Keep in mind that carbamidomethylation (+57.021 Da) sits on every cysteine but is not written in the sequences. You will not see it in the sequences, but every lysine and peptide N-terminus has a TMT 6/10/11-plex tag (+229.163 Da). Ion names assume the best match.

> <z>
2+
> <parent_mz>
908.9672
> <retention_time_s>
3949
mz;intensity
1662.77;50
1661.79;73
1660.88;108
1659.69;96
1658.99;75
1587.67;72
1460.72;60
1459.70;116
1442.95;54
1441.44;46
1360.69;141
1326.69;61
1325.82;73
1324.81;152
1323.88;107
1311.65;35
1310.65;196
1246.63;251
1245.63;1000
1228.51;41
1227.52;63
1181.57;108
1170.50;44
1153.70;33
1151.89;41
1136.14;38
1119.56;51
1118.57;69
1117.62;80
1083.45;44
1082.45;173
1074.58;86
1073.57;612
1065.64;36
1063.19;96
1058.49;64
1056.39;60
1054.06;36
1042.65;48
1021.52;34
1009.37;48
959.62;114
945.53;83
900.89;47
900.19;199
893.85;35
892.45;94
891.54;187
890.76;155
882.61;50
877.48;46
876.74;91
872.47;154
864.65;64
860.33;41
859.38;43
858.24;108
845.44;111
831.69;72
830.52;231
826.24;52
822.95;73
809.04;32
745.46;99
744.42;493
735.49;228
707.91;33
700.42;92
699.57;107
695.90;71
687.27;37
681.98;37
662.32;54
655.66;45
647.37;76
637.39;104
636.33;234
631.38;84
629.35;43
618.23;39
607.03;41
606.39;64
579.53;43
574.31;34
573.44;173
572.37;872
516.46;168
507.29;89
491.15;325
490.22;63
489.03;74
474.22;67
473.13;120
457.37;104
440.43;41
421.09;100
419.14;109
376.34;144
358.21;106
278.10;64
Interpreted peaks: y1 +K 376.34 | y2 +M 507.29 | y3 +E 636.33 | y4 +V 735.49 | y5 +H 872.47 | y6 +S 959.62 | y7 +N 1073.57 | y9 +GD 1245.63 | y10 +D 1360.69 | y11 +V 1459.70 | b1 +Q 358.21 | b2 +V 457.37 | b3 +D 572.37 | b4 +G 629.35 | b5 +D 744.42 | b7 +NS 945.53 | b8 +H 1082.45 | b9 +V 1181.57 | b10 +E 1310.65 | b2-NH3 440.43 | b8-NH3 1065.64 | a9 1153.70 | precursor-H2O²⁺ 900.19 | b3 M+1 573.44 | y3 M+1 637.39 | b5 M+1 745.46 | y7 M+1 1074.58 | b8 M+1 1083.45 | y9 M+1 1246.63 | b10 M+1 1311.65 | y11 M+1 1460.72
Interpretation: QVDGDNSHVEMK [confident, 99%]
Modifications: only the fixed ones
Molecular formula: C70[13C]8H127N19[15N]2O26S
Precursor error: +0.4 ppm
Matched intensity: 54%
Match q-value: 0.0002
Source protein: Transferrin receptor protein 1 (TFRC, P02786)
Location: 28-39
Species: Homo sapiens
Measured neutral mass: 1815.920 Da

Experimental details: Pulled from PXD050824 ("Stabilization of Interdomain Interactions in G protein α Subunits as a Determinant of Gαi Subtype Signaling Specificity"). Sample source (organism): Homo sapiens. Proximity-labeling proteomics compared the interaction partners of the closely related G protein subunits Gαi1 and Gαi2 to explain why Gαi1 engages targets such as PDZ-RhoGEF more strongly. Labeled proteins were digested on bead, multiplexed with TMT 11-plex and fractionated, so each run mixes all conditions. Digested with trypsin. The fragmentation method was CID, and the measurements were made on Orbitrap Fusion. Low-resolution MS/MS; allow 0.5 m/z on fragment masses.